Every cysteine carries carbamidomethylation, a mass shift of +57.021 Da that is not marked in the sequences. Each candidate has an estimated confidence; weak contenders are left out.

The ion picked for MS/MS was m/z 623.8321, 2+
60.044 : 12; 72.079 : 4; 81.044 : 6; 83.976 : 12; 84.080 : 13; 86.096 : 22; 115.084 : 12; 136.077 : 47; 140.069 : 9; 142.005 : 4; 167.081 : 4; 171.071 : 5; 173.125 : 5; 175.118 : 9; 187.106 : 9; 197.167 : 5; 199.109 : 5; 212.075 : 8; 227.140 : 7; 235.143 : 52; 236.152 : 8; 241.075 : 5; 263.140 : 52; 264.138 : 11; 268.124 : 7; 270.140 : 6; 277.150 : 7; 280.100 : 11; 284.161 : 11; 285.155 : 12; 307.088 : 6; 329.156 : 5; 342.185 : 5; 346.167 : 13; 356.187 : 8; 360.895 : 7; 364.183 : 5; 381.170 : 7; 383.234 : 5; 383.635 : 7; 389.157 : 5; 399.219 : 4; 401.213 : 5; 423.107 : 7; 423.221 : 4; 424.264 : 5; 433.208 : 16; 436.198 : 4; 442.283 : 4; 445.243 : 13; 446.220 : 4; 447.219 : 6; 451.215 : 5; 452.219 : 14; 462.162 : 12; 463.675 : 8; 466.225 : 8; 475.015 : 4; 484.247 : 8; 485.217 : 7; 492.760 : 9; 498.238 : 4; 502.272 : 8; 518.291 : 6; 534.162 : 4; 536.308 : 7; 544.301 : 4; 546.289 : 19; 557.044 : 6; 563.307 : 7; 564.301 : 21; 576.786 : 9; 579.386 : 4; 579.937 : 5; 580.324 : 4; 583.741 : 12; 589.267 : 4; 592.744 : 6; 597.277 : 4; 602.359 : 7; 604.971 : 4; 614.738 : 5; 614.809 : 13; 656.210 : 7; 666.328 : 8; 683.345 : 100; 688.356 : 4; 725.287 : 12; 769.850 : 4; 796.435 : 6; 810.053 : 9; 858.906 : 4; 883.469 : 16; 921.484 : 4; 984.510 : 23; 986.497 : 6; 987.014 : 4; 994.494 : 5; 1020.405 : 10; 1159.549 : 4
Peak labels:
175.118: y1 +R
401.213: y3 +PE
683.345: y6 +PAN
796.435: y7 +L
883.469: y8 +S
984.510: y9 +T
492.760: y9++
263.140: b2 +YV
364.183: b3 +T
451.215: b4 +S
564.301: b5 +L
498.238: y4-NH3
666.328: y6-NH3
484.247: y9-NH3++
433.208: b4-H2O
546.289: b5-H2O
235.143: a2
423.221: a4
536.308: a5
614.809: prec-H2O++
60.044: imm(S)
72.079: imm(V)
86.096: imm(L/I)
136.077: imm(Y)
Candidates:
* YVTSLPANPER: 90%
Modified residues: none
Chemical formula: C55H87N15O18
Theoretical neutral mass: 1245.6354 Da
Precursor error: +11.5 ppm
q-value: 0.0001
Taxon: Haloferax mediterranei
Order not shown by the fragments: Y1-V2, P6-N8, P9-E10

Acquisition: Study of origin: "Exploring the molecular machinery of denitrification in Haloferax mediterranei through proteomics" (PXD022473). Species: Haloferax mediterranei ATCC 33500. The proteins underwent trypsin digestion. Which fragmentation method? CID.